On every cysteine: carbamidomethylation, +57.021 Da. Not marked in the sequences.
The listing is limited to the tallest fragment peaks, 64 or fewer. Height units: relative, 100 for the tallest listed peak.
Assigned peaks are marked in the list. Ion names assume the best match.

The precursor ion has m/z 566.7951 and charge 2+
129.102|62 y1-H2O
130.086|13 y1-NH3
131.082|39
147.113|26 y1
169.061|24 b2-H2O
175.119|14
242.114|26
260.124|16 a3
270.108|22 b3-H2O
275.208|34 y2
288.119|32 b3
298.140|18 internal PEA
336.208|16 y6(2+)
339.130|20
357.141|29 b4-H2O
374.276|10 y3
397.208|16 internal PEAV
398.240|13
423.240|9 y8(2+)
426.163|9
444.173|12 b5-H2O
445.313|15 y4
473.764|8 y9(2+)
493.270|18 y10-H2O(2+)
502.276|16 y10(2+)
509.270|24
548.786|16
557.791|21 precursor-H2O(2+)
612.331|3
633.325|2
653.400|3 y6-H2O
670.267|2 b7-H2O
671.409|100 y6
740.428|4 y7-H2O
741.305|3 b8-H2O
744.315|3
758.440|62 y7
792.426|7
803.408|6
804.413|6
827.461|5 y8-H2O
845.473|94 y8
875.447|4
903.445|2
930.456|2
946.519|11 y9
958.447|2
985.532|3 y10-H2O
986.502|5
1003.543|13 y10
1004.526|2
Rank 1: [Acetyl]-SGTSSPEAVKK
Confidence: almost certain
Formula: C47H81N13O19
Share of listed intensity explained: 78%
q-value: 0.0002
From protein: Protein MON2 homolog (MON2, Q7Z3U7)
Position in protein: 2-12

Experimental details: Taxon: Homo sapiens. TurboID streptavidin pull-down gel bands; reduction, alkylation, in-gel trypsin digestion. Digestion protease: trypsin. For these spectra the fragmentation method was HCD.